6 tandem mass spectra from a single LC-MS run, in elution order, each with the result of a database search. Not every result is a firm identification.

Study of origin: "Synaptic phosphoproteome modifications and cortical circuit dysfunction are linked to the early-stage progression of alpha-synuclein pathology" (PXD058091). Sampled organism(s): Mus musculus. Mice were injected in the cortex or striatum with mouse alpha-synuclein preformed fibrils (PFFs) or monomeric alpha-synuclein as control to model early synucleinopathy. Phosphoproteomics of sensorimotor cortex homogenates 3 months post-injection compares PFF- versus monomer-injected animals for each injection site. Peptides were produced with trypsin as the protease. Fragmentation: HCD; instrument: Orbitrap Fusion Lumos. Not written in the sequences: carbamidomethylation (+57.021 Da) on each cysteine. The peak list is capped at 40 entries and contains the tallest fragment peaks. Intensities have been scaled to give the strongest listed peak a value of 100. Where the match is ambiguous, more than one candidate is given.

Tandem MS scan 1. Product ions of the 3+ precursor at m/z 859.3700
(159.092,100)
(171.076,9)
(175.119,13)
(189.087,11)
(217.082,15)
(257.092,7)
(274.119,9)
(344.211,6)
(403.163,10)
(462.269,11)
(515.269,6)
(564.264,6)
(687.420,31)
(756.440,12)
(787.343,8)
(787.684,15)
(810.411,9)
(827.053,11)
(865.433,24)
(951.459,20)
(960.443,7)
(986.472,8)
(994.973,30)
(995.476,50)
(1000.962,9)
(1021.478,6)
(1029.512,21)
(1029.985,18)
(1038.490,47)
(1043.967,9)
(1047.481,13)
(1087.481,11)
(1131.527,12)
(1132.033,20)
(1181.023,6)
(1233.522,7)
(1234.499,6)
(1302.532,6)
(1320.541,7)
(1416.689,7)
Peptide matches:
  TDWSSGDASRPSSDSADS[Phospho]PKSSLR | fairly high
Precursor error: +2.2 ppm
Fragment assignments:
mz,ion
159.09,immonium W
175.12,y(1)
189.09,a(2)
217.08,b(2)
274.12,internal-WS
344.21,y(6)^2
403.16,b(3)
462.27,y(4)
515.27,y(10)-H3PO4^2
564.26,y(10)^2
687.42,y(6)
756.44,y(7)-H3PO4
787.34,y(22)^3
865.43,y(17)-H3PO4^2
951.46,y(19)-H3PO4^2
994.97,y(20)-H3PO4^2
995.48,y(20)-H3PO4^2+i
1029.51,y(10)-H3PO4
1038.49,y(21)-H3PO4^2
1043.97,y(20)^2
1087.48,y(21)^2
1131.53,y(22)-H3PO4^2
1132.03,y(22)-H3PO4^2+i

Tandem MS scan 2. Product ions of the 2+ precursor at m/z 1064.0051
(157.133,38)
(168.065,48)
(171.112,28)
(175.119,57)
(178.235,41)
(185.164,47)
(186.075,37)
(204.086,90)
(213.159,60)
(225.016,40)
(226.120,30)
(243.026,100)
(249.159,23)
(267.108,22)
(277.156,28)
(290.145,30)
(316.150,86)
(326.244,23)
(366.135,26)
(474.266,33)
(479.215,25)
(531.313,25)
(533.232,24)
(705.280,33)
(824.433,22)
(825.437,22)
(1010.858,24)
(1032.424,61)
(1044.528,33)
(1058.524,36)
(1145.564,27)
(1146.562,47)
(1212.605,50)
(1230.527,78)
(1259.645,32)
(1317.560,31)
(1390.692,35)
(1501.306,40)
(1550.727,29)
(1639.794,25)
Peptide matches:
  SDIYVCMISYAHNVAAQGK | fairly high
Precursor error: +1.5 ppm
Fragment assignments:
mz,ion
316.15,b(3)
474.27,y(5)
479.22,b(4)
824.43,y(8)
825.44,y(8)+i
1058.52,y(10)
1145.56,y(11)

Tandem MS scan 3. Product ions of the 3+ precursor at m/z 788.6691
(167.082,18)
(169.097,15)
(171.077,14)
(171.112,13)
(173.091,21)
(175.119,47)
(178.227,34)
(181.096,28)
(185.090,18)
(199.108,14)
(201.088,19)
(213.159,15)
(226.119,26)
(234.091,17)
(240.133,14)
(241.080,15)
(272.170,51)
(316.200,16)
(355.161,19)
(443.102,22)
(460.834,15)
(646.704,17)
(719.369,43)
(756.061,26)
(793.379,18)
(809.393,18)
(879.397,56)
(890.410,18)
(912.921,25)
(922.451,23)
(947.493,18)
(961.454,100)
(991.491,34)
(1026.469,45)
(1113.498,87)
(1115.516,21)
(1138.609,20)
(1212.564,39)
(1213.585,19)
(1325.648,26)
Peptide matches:
  CTT[Phospho]PPADSELVSFCYLHMR | medium
  CT[Phospho]TPPADSELVSFCYLHMR | very low
Fragment assignments, assuming the first:
mz,ion
169.10,internal-PA
175.12,y(1)
213.16,internal-LV
234.09,a(2)
443.10,b(3)
719.37,y(5)
879.40,y(6)
912.92,y(15)^2
961.45,y(16)^2
1026.47,y(7)
1113.50,y(8)
1212.56,y(9)
1325.65,y(10)

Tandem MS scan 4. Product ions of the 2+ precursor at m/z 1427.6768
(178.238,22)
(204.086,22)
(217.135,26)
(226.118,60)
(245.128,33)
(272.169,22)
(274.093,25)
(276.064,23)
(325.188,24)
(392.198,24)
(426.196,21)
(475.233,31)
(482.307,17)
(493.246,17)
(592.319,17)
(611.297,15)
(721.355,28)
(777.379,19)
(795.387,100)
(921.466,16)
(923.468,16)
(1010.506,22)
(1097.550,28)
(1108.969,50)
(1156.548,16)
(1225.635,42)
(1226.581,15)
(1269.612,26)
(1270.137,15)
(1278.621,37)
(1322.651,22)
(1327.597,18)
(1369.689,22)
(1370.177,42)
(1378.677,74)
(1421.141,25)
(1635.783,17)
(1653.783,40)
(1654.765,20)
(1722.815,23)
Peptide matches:
  LSPFFTLDLS[Phospho]PTDDKSSKPSSFTEK | high
Precursor error: +1.0 ppm
Fragment assignments:
mz,ion
245.13,internal-PF
592.32,b(5)
611.30,y(5)
721.36,internal-PFFTLD
777.38,y(7)-H2O
795.39,y(7)
921.47,b(8)
923.47,y(8)
1010.51,y(9)
1097.55,y(10)
1156.55,y(21)-H3PO4^2
1225.64,y(11)
1278.62,y(23)-H3PO4^2
1322.65,y(12)-H2O
1327.60,y(23)^2
1378.68,prec-H3PO4^2
1635.78,y(15)-H2O
1653.78,y(15)
1722.82,y(16)-H3PO4

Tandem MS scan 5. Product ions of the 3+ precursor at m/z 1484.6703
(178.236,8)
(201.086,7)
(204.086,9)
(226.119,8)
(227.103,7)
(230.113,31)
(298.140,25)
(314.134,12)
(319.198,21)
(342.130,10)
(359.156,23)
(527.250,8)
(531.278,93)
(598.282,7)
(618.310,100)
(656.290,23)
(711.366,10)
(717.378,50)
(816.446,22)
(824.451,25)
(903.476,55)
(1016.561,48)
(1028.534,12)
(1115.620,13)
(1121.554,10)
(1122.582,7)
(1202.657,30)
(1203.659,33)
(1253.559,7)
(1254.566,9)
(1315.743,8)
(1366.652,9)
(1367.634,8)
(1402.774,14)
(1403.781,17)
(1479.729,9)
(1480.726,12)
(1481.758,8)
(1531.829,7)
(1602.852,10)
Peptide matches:
  TQEPAEPQKDELLGFTDQS[Phospho]FS[Phospho]PEDAESLSVLSVVSPDTAK | low
  TQEPAEPQKDELLGFT[Phospho]DQSFS[Phospho]PEDAESLSVLSVVSPDTAK | very low
  TQEPAEPQKDELLGFT[Phospho]DQS[Phospho]FSPEDAESLSVLSVVSPDTAK | very low
Fragment assignments, assuming the first:
mz,ion
201.09,internal-AE
226.12,internal-PQ
227.10,internal-EP
230.11,b(2)
298.14,internal-EPA
314.13,internal-PDT
319.20,y(3)
342.13,b(3)-NH3
359.16,b(3)
527.25,b(5)
531.28,y(5)
598.28,internal-PQKDE
618.31,y(6)
656.29,b(6)
711.37,internal-PQKDEL
717.38,y(7)
816.45,y(8)
903.48,y(9)
1016.56,y(10)
1115.62,y(11)
1202.66,y(12)
1203.66,y(12)+i
1253.56,b(11)
1254.57,b(22)-H3PO4^2
1315.74,y(13)
1366.65,b(12)
1402.77,y(14)
1403.78,y(14)+i
1479.73,b(13)
1480.73,b(13)+i
1531.83,y(15)
1602.85,y(16)

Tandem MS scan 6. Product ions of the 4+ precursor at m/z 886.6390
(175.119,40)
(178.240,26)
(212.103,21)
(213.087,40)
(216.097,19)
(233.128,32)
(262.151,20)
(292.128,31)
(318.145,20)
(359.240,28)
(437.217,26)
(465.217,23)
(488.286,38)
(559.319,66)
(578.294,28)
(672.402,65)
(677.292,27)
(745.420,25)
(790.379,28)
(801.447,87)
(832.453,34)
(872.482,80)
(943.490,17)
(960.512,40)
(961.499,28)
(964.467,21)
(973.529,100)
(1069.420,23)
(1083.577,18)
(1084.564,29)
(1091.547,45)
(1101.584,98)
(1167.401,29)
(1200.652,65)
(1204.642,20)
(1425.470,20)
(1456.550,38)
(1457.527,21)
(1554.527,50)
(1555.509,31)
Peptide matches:
  SQGPRDT[Phospho]DDDEEEPDPYGFIVQTAEIAEIAR | medium
  S[Phospho]QGPRDTDDDEEEPDPYGFIVQTAEIAEIAR | very low
Fragment assignments, assuming the first:
mz,ion
175.12,y(1)
213.09,internal-PD
216.10,b(2)
318.15,internal-PYG
359.24,y(3)
488.29,y(4)
559.32,y(5)
578.29,internal-PYGFI
672.40,y(6)
677.29,internal-PDPYGF
801.45,y(7)
872.48,y(8)
973.53,y(9)
1069.42,b(10)-H3PO4
1083.58,y(10)-H2O
1084.56,y(10)-NH3
1101.58,y(10)
1167.40,b(10)
1200.65,y(11)
1425.47,b(12)
1456.55,b(13)-H3PO4
1554.53,b(13)